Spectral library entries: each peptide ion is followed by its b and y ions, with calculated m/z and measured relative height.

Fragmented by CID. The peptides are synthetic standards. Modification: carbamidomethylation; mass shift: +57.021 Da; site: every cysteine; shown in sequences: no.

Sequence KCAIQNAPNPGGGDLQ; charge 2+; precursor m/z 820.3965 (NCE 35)
- mz 260.160 intensity 2 y_2
- mz 289.133 intensity 1 b_2
- mz 360.170 intensity 1 b_3
- mz 375.187 intensity 1 y_3
- mz 432.209 intensity 2 y_4
- mz 442.226 intensity 3 b_8^2+
- mz 473.254 intensity 10 b_4
- mz 489.230 intensity 3 y_5
- mz 499.248 intensity 1 b_9^2+
- mz 546.252 intensity 2 y_6
- mz 576.285 intensity 1 b_11^2+
- mz 601.313 intensity 8 b_5
- mz 633.306 intensity 1 b_13^2+
- mz 643.305 intensity 95 y_7
- mz 690.820 intensity 14 b_14^2+
- mz 715.356 intensity 14 b_6
- mz 747.362 intensity 100 b_15^2+
- mz 757.348 intensity 4 y_8
- mz 786.393 intensity 49 b_7
- mz 854.400 intensity 65 y_9
- mz 883.445 intensity 3 b_8
- mz 925.437 intensity 22 y_10
- mz 997.488 intensity 79 b_9
- mz 1039.480 intensity 13 y_11
- mz 1094.541 intensity 3 b_10
- mz 1151.563 intensity 8 b_11
- mz 1167.539 intensity 16 y_12
- mz 1208.584 intensity 7 b_12
- mz 1265.606 intensity 3 b_13
- mz 1280.623 intensity 3 y_13
- mz 1351.660 intensity 2 y_14
- mz 1380.632 intensity 6 b_14
- mz 1493.717 intensity 18 b_15
- mz 1511.691 intensity 9 y_15

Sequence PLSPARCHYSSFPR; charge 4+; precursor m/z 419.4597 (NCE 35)
- mz 175.119 intensity 10 y_1
- mz 210.124 intensity 1 y_3^2+
- mz 211.144 intensity 11 b_2
- mz 272.172 intensity 22 y_2
- mz 297.156 intensity 2 y_5^2+
- mz 298.176 intensity 27 b_3
- mz 298.480 intensity 27 y_7^3+
- mz 307.157 intensity 7 b_8^3+
- mz 311.687 intensity 3 b_6^2+
- mz 351.824 intensity 1 y_8^3+
- mz 361.512 intensity 33 b_9^3+
- mz 378.687 intensity 21 y_6^2+
- mz 395.229 intensity 3 b_4
- mz 403.858 intensity 9 y_9^3+
- mz 419.240 intensity 1 y_3
- mz 427.537 intensity 2 y_10^3+
- mz 447.217 intensity 9 y_7^2+
- mz 460.232 intensity 100 b_8^2+
- mz 466.266 intensity 2 b_5
- mz 488.898 intensity 78 y_12^3+
- mz 506.272 intensity 60 y_4
- mz 527.232 intensity 65 y_8^2+
- mz 541.764 intensity 9 b_9^2+
- mz 585.280 intensity 4 b_10^2+
- mz 593.304 intensity 57 y_5
- mz 605.283 intensity 2 y_9^2+
- mz 622.367 intensity 4 b_6
- mz 628.796 intensity 6 b_11^2+
- mz 640.801 intensity 2 y_10^2+
- mz 689.328 intensity 12 y_11^2+
- mz 702.330 intensity 7 b_12^2+
- mz 732.844 intensity 1 y_12^2+
- mz 756.367 intensity 5 y_6
- mz 782.398 intensity 1 b_7
- mz 919.457 intensity 1 b_8

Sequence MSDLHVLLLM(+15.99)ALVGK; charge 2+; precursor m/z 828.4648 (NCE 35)
- mz 303.203 intensity 5 y_3
- mz 334.107 intensity 2 b_3
- mz 374.225 intensity 1 y_7^2+
- mz 416.287 intensity 2 y_4
- mz 447.191 intensity 1 b_4
- mz 455.247 intensity 1 b_8^2+
- mz 487.309 intensity 3 y_9^2+
- mz 487.324 intensity 3 y_5
- mz 584.250 intensity 14 b_5
- mz 585.307 intensity 6 b_10^2+
- mz 605.373 intensity 14 y_11^2+
- mz 620.825 intensity 6 b_11^2+
- mz 634.359 intensity 9 y_6
- mz 661.915 intensity 12 y_12^2+
- mz 677.367 intensity 3 b_12^2+
- mz 683.318 intensity 33 b_6
- mz 719.429 intensity 3 y_13^2+
- mz 726.901 intensity 2 b_13^2+
- mz 747.443 intensity 15 y_7
- mz 755.412 intensity 3 b_14^2+
- mz 762.945 intensity 2 y_14^2+
- mz 796.402 intensity 100 b_7
- mz 860.527 intensity 13 y_8
- mz 909.486 intensity 20 b_8
- mz 973.611 intensity 37 y_9
- mz 1022.570 intensity 9 b_9
- mz 1072.680 intensity 19 y_10
- mz 1169.606 intensity 4 b_10
- mz 1209.739 intensity 10 y_11
- mz 1240.643 intensity 5 b_11
- mz 1322.823 intensity 1 y_12
- mz 1353.727 intensity 9 b_12
- mz 1437.850 intensity 1 y_13
- mz 1452.795 intensity 10 b_13
- mz 1509.817 intensity 2 b_14
- mz 1524.882 intensity 1 y_14

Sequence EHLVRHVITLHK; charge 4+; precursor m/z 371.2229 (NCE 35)
- mz 133.090 intensity 1 y_3^3+
- mz 134.058 intensity 1 b_2^2+
- mz 142.589 intensity 1 y_2^2+
- mz 147.113 intensity 1 y_1
- mz 190.600 intensity 1 b_3^2+
- mz 199.132 intensity 1 y_3^2+
- mz 204.467 intensity 1 y_5^3+
- mz 212.459 intensity 1 b_5^3+
- mz 237.490 intensity 1 y_6^3+
- mz 240.134 intensity 1 b_4^2+
- mz 249.655 intensity 2 y_4^2+
- mz 258.145 intensity 1 b_6^3+
- mz 267.109 intensity 1 b_2
- mz 283.176 intensity 1 y_7^3+
- mz 284.172 intensity 1 y_2
- mz 291.168 intensity 1 b_7^3+
- mz 306.197 intensity 1 y_5^2+
- mz 318.185 intensity 1 b_5^2+
- mz 328.863 intensity 4 b_8^3+
- mz 335.210 intensity 1 y_8^3+
- mz 355.732 intensity 1 y_6^2+
- mz 362.545 intensity 100 b_9^3+
- mz 380.193 intensity 1 b_3
- mz 386.714 intensity 2 b_6^2+
- mz 397.256 intensity 1 y_3
- mz 400.240 intensity 1 b_10^3+
- mz 405.928 intensity 1 y_10^3+
- mz 424.261 intensity 1 y_7^2+
- mz 436.248 intensity 4 b_7^2+
- mz 445.926 intensity 7 b_11^3+
- mz 479.261 intensity 1 b_4
- mz 492.791 intensity 1 b_8^2+
- mz 498.303 intensity 13 y_4
- mz 502.312 intensity 1 y_8^2+
- mz 543.314 intensity 1 b_9^2+
- mz 551.846 intensity 1 y_9^2+
- mz 599.856 intensity 1 b_10^2+
- mz 608.388 intensity 1 y_10^2+
- mz 611.388 intensity 1 y_5
- mz 635.362 intensity 1 b_5
- mz 676.917 intensity 1 y_11^2+
- mz 710.456 intensity 1 y_6
- mz 772.421 intensity 1 b_6
- mz 871.490 intensity 1 b_7

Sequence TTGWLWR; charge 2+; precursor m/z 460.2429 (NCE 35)
- mz 175.119 intensity 13 y_1
- mz 203.103 intensity 24 b_2
- mz 260.124 intensity 1 b_3
- mz 330.684 intensity 1 y_4^2+
- mz 359.195 intensity 2 y_5^2+
- mz 361.198 intensity 14 y_2
- mz 409.719 intensity 4 y_6^2+
- mz 446.203 intensity 10 b_4
- mz 474.282 intensity 23 y_3
- mz 559.287 intensity 6 b_5
- mz 660.362 intensity 8 y_4
- mz 717.383 intensity 100 y_5
- mz 745.367 intensity 2 b_6
- mz 818.431 intensity 2 y_6

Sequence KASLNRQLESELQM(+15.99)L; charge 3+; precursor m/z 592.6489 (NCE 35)
- mz 200.139 intensity 1 b_2
- mz 279.137 intensity 13 y_2
- mz 287.171 intensity 1 b_3
- mz 335.703 intensity 1 b_6^2+
- mz 399.733 intensity 1 b_7^2+
- mz 400.255 intensity 1 b_4
- mz 407.196 intensity 2 y_3
- mz 456.275 intensity 2 b_8^2+
- mz 514.298 intensity 1 b_5
- mz 520.280 intensity 5 y_4
- mz 520.796 intensity 5 b_9^2+
- mz 564.312 intensity 3 b_10^2+
- mz 628.833 intensity 9 b_11^2+
- mz 649.323 intensity 1 y_5
- mz 670.399 intensity 1 b_6
- mz 685.375 intensity 13 b_12^2+
- mz 688.846 intensity 1 y_11^2+
- mz 736.355 intensity 1 y_6
- mz 745.388 intensity 1 y_12^2+
- mz 749.405 intensity 100 b_13^2+
- mz 788.904 intensity 1 y_13^2+
- mz 798.458 intensity 1 b_7
- mz 822.922 intensity 57 b_14^2+
- mz 865.397 intensity 1 y_7
- mz 911.542 intensity 1 b_8
- mz 978.481 intensity 1 y_8
- mz 1040.585 intensity 1 b_9
- mz 1106.540 intensity 1 y_9
- mz 1127.617 intensity 1 b_10
- mz 1369.743 intensity 1 b_12

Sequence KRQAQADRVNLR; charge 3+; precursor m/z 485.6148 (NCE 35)
- mz 143.105 intensity 1 b_2^2+
- mz 175.119 intensity 31 y_1
- mz 207.135 intensity 2 b_3^2+
- mz 251.161 intensity 2 y_4^2+
- mz 285.203 intensity 9 b_2
- mz 288.203 intensity 9 y_2
- mz 306.682 intensity 4 b_5^2+
- mz 329.211 intensity 7 y_5^2+
- mz 342.201 intensity 24 b_6^2+
- mz 399.714 intensity 10 b_7^2+
- mz 402.246 intensity 10 y_3
- mz 413.262 intensity 7 b_3
- mz 422.243 intensity 16 y_7^2+
- mz 486.273 intensity 1 y_8^2+
- mz 501.314 intensity 9 y_4
- mz 527.299 intensity 15 b_9^2+
- mz 584.321 intensity 34 b_10^2+
- mz 585.821 intensity 100 y_10^2+
- mz 612.358 intensity 8 b_5
- mz 640.863 intensity 51 b_11^2+
- mz 657.415 intensity 5 y_5
- mz 663.871 intensity 59 y_11^2+
- mz 683.395 intensity 6 b_6
- mz 772.442 intensity 2 y_6
- mz 798.422 intensity 4 b_7
- mz 843.480 intensity 3 y_7
- mz 954.523 intensity 1 b_8
- mz 1042.575 intensity 1 y_9